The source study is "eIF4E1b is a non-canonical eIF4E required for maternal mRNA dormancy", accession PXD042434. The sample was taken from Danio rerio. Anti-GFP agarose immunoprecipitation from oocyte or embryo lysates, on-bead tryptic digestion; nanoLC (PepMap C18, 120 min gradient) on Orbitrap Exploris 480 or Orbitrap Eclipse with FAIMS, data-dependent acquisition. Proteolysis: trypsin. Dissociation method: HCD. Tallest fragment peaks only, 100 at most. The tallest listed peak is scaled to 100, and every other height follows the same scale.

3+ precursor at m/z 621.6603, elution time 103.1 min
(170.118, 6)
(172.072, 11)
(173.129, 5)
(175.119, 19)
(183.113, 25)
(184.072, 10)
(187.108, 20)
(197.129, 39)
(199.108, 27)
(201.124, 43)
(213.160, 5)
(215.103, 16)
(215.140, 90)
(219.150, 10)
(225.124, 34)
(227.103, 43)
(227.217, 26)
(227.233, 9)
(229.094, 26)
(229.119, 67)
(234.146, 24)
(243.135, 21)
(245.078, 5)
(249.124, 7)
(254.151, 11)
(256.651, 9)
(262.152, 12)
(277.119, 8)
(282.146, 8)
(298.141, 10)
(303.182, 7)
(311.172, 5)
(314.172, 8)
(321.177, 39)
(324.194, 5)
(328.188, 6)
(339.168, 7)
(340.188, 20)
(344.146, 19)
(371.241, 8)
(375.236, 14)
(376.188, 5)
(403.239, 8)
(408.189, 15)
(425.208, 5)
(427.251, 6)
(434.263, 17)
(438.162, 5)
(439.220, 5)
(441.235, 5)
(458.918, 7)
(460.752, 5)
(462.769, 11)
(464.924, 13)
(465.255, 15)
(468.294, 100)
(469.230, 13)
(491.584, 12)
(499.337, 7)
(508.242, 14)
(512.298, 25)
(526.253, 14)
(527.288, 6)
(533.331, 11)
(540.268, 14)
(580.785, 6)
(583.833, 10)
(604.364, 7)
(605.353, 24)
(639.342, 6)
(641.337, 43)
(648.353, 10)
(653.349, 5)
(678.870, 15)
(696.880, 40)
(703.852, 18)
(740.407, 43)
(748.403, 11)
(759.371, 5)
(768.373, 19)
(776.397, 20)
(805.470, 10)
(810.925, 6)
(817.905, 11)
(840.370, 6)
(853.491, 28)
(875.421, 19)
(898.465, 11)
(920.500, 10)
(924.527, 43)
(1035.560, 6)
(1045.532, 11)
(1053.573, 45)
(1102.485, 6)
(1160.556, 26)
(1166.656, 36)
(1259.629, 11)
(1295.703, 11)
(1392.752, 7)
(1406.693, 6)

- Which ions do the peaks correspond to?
  175.119: y1; 215.140: a2; 225.124: b2-H2O; 229.094: int. GGN; 243.135: b2; 256.651: y4++; 262.152: y2; 282.146: b3-H2O; 314.172: int. LEA; 339.168: b4-H2O; 340.188: int. PEL; 375.236: y3; 427.251: y7++; 462.769: y8++; 469.230: int. PELE; 512.298: y4; 527.288: y9++; 540.268: int. PELEA; 583.833: y10++; 639.342: y11-H2O++; 641.337: y5; 648.353: y11++; 653.349: int. PELEAL; 696.880: y12++; 740.407: y6; 810.925: y15++; 853.491: y7; 924.527: y8; 1035.560: y9-H2O; 1053.573: y9; 1166.656: y10; 1295.703: y11; 1392.752: y12

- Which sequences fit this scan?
  ELGGNPELEALVEHLSR (0.99)

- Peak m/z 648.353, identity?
  The signal at m/z 648.353 is annotated y11++: the last 11 residues (ELEALVEHLSR), charge 2+.

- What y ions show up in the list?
  y1, y2, y3, y4, y5, y6, y7, y8, y9, y10, y11, y12 and y15.